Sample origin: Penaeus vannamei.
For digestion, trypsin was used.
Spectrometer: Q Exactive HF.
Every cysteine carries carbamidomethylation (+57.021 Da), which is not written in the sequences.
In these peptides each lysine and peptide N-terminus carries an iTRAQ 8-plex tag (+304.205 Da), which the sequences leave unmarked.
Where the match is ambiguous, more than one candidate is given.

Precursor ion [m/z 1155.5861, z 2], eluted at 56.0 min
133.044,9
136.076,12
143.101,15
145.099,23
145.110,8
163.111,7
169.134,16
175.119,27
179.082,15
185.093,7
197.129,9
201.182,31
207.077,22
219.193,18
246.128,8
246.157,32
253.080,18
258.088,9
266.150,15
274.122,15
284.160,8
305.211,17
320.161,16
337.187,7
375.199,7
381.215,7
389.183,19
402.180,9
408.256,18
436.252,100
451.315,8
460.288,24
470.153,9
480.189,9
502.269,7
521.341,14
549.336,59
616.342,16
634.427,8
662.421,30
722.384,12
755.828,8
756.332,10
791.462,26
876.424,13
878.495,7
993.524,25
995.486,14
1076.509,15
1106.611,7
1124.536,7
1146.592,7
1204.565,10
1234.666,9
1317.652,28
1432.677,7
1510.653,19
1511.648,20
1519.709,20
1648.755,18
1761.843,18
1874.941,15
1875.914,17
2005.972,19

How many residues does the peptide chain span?
The peptide has 17 residues.

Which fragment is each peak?
mz,ion
175.12,y1 +R
246.16,y2 +A
375.20,y3 +E
616.34,y5 +QL
876.42,y7 +ME
1076.51,y9 +AE
1204.57,y10 +Q
1317.65,y11 +L
1432.68,y12 +D
1519.71,y13 +S
1648.76,y14 +E
1761.84,y15 +L
1874.94,y16 +L
436.25,b1 +M
549.34,b2 +L
662.42,b3 +L
791.46,b4 +E
878.50,b5 +S
993.52,b6 +D
1106.61,b7 +L
1234.67,b8 +Q
408.26,a1
521.34,a2
634.43,a3
1146.59,p-H2O^2
305.21,cleaved tag

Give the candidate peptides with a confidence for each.
MLLESDLQAEMEQLEAR (firm, 99%)

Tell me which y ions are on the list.
y1, y2, y3, y5, y7, y9, y10, y11, y12, y13, y14, y15 and y16.

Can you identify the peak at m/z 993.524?
m/z 993.524 = b6; the first 6 residues (MLLESD), charge 1+.